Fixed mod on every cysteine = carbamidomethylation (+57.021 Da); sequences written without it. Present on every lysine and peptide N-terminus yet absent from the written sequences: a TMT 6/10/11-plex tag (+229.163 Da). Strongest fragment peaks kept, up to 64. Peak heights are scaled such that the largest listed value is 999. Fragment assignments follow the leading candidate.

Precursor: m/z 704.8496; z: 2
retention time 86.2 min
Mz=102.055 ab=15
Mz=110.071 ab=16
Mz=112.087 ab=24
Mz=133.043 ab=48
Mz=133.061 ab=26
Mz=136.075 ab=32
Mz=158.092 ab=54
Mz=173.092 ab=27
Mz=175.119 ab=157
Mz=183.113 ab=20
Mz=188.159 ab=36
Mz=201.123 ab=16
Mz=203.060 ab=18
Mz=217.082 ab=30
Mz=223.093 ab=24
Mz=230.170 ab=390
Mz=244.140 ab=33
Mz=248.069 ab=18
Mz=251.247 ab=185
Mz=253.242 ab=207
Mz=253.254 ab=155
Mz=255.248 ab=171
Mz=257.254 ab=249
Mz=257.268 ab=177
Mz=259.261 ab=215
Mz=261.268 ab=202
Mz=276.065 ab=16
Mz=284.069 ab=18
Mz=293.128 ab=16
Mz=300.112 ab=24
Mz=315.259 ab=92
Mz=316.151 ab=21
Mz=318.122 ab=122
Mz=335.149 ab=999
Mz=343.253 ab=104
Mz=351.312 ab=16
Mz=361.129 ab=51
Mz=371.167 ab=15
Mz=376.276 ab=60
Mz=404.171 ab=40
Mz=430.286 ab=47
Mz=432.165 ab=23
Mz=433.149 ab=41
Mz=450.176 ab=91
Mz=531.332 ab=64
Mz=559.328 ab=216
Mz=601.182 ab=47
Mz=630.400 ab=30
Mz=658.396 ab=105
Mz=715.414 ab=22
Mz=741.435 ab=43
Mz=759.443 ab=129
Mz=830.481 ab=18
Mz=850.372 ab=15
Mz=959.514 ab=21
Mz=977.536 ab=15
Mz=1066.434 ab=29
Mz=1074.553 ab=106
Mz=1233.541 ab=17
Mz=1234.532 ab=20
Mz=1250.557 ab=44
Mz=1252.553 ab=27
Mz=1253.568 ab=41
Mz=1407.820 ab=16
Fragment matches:
- y1, 175.12
- y2, 335.15
- y3, 450.18
- y7, 850.37
- b1, 343.25
- b2, 430.29
- b3, 559.33
- b4, 658.40
- b5, 759.44
- b6, 830.48
- b7, 959.51
- b8, 1074.55
- y1-NH3, 158.09
- y2-NH3, 318.12
- y3-H2O, 432.17
- y3-NH3, 433.15
- b5-H2O, 741.44
- a1, 315.26
- a3, 531.33
- a4, 630.40
- internal TA, 173.09
- internal VT-H2O, 183.11
- internal VT, 201.12
- internal SE, 217.08
- internal N[Deamidated]C-CO, 248.07
- internal N[Deamidated]C, 276.07
- internal SEV, 316.15
- Imm-E, 102.06
- Imm-R-NH3, 112.09
- Imm-C(cam), 133.04
- whole tag, 230.17
First choice: LSEVTAEN[Deamidated]CR
Probability: 99%
Elemental formula: C54[13C]4H98N15[15N]O22S | Theoretical neutral mass: 1407.6867 Da | Mass error: -1.4 ppm | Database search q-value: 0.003 | Protein's organism: Mytilus galloprovincialis

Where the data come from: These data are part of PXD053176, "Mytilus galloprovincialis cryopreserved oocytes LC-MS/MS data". Sample organism: Mytilus galloprovincialis. Conditions of this sample: material: oocytes; multiplexed conditions: seawater control, DMSO 1.5 M, ethylene glycol 1.5 M, each cryoprotectant with flash freezing or monitored slow freezing; fraction: 1. The digest was prepared with trypsin. The measurements were made on LTQ Orbitrap Elite.